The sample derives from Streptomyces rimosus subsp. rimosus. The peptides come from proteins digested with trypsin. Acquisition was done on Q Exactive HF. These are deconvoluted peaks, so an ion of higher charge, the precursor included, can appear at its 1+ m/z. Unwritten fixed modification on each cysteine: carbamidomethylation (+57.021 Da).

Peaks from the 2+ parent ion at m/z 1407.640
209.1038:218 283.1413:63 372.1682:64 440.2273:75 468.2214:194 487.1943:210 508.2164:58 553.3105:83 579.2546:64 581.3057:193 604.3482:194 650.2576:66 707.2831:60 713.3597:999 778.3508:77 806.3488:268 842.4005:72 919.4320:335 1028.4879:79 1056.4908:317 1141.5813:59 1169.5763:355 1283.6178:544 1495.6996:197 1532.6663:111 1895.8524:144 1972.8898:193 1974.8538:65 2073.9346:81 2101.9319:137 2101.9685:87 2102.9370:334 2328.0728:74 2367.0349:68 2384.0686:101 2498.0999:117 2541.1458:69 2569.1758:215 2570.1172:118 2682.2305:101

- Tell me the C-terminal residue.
  Glycine, G.

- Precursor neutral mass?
  It comes to 2813.265 Da, via (m/z − 1.00728) × 2.

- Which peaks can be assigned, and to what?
  y10 at 713.3597 | b11 at 1283.6178 | b10 at 1169.5763 | b8 at 919.4320 | b19+i at 2102.9370 | b9 at 1056.4908 | b7 at 806.3488 | b2 at 209.1038 | b4 at 487.1943 | b13 at 1495.6996 | b18 at 1972.8898 | y21 at 1895.8524 | b19 at 2101.9319 | b25 at 2498.0999 | b23 at 2384.0686 | b27 at 2682.2305 | a19 at 2073.9346 | a7 at 778.3508 | y11 at 842.4005 | b23-NH3 at 2367.0349 | b5 at 650.2576 | b3 at 372.1682 | int(PGGA) at 283.1413 | b6 at 707.2831 | a10 at 1141.5813

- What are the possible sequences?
  HAYDYGVIHLNPDSFGGEEPGGAGGALGG - very high

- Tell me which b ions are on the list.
  b2, b3, b4, b5, b6, b7, b8, b9, b10, b11, b13, b18, b19, b23, b25 and b27.

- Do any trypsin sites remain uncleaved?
  Zero missed sites.

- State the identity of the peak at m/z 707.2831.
  m/z 707.2831 = b6; the first 6 residues (HAYDYG), charge 1+.

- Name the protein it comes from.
  Ribosome hibernation promoting factor (lrtA, A0ABY3Z7I7), residues 202 to 230.